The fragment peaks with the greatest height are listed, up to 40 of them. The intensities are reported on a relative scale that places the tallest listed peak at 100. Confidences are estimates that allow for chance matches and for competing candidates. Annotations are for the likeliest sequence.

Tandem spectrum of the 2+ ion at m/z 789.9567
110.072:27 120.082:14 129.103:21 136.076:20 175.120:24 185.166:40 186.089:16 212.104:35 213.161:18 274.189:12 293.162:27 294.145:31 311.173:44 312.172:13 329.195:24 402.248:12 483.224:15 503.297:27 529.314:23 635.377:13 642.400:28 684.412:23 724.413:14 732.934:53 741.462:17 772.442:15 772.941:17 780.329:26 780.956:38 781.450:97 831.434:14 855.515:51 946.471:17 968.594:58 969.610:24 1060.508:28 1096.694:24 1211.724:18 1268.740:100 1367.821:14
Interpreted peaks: y1 = 175.120 | int VI-CO = 185.166 | b2 = 212.104 | int VI = 213.161 | b3-H2O = 293.162 | b3-NH3 = 294.145 | b3 = 311.173 | y3-NH3 = 312.172 | y3 = 329.195 | b5 = 483.224 | y5 = 529.314 | y6 = 642.400 | y13²⁺ = 684.412 | b7 = 724.413 | y14²⁺ = 732.934 | y7 = 741.462 | p-H2O²⁺ = 780.956 | p-NH3²⁺ = 781.450 | y8 = 855.515 | y9 = 968.594 | y10 = 1096.694 | y11 = 1211.724 | y12 = 1268.740 | y13 = 1367.821
Leading candidate: NPVGDKLNVITVGPR
Chance of being right: 0.99
Modified residues: none; Formula: C69H119N21O21; Matched intensity: 73%; From protein: Catalase (CAT, P04040); Protein positions: 33-47; Observed mass: 1577.899 Da

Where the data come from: Source organism: Homo sapiens. Ions fragmented via HCD.